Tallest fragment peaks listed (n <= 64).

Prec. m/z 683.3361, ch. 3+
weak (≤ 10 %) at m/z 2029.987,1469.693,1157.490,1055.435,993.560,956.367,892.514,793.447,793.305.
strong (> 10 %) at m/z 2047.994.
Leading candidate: ASEAHC[Carbamidomethyl]HYVTVK[hydroxyisobutyryl]VFADK
Reliability: 40%
Alternatives: another sequence or form (60%)
Measured neutral mass: 2046.986 Da
Fragment matches: 2047.994 [p] | 1055.435 [b9] | 993.560 [y8] | 956.367 [b8] | 793.447 [y6] | 892.514 [y7] | 793.305 [b7] | 1469.693 [b12]

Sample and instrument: Biological source: Mus musculus. Peptides were generated by digestion with trypsin. Analysis was carried out on timsTOF Pro. Fragments with a clear isotope pattern were recalculated as singly charged ions.